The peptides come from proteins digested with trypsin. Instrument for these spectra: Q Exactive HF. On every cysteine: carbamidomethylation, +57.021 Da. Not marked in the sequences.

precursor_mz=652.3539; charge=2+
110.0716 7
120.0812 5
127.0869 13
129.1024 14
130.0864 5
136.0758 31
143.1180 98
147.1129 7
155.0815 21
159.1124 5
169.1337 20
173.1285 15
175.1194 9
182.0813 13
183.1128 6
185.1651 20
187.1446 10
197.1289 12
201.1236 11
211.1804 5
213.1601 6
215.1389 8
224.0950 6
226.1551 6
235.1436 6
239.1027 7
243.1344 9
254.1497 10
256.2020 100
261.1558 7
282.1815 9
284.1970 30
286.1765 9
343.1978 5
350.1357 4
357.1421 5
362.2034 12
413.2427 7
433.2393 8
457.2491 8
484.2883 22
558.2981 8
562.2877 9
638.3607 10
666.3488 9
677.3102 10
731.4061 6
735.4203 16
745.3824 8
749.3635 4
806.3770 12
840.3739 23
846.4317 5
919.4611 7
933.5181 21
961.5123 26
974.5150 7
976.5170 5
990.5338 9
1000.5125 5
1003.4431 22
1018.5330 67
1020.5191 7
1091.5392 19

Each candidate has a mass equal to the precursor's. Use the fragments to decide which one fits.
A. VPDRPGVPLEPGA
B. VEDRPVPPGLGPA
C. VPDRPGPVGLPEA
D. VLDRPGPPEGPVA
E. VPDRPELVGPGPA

Answer: D
Matched b and y ions stand at 1 for A, 0 for B, 1 for C, 12 for D and 1 for E.

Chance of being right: 0.99
Identified fragments: {"a2": 185.1651, "b2": 213.1601, "int. GPV": 254.1497, "y3": 286.1765, "y4": 343.1978, "b4": 484.2883, "b11^2": 558.2981, "b6": 638.3607, "y7": 666.3488, "b7": 735.4203, "a9": 933.5181, "b9": 961.5123, "y10": 976.5170, "a10": 990.5338, "b10-H2O": 1000.5125, "b10": 1018.5330, "y11": 1091.5392}